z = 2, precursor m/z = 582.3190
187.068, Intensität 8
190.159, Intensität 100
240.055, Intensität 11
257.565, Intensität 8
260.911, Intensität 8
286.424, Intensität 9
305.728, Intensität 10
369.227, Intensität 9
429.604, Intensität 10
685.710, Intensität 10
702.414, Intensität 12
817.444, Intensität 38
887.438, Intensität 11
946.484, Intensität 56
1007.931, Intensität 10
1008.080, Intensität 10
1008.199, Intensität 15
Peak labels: 702.414 = b(6), 817.444 = b(7) +D, 946.484 = b(8) +E
Candidate sequences: {"VKFVDLDEAK": "85%"}
Mods: none; Molecular formula: C53H86N12O17; Monoisotopic mass: 1162.6234 Da; Precursor mass error: +0.0 ppm; Backbone bonds with an ion: 3 of 9; Protein match: Aspartate--tRNA ligase, cytoplasmic (DPS1, P04802); Residues: 94-103; Organism: Saccharomyces cerevisiae; Observed mass: 1162.623 Da; Residues whose order the peaks leave open: V1-L6, A9-K10

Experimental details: The material is from Saccharomyces cerevisiae. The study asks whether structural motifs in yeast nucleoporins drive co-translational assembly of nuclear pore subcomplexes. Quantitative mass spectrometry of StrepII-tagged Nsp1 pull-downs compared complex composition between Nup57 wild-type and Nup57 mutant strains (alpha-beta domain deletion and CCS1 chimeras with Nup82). Sample details: material: affinity pull-down eluate. The peptides come from proteins digested with trypsin. Source instrument: Orbitrap Fusion Lumos. These are deconvoluted peaks, so an ion of higher charge, the precursor included, can appear at its 1+ m/z.